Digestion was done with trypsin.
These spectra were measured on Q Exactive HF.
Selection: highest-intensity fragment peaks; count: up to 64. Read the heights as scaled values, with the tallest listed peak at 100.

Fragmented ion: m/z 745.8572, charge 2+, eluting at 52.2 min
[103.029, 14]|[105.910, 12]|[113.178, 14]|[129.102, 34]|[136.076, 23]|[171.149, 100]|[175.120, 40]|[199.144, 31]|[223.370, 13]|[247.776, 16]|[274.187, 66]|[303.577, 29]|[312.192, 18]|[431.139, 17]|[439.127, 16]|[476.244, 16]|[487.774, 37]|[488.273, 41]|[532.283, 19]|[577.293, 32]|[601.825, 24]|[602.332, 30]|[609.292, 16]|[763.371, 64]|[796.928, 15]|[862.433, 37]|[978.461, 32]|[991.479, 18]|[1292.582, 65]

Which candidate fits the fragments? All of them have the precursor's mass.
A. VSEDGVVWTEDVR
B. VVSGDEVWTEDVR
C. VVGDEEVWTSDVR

C = VVGDEEVWTSDVR.

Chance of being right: 0.99
Annotation: 175.120: y1; 274.187: y2; 476.244: y4; 577.293: y5; 763.371: y6; 862.433: y7; 991.479: y8; 1292.582: y11; 199.144: b2; 171.149: a2; 431.139: internal GDEE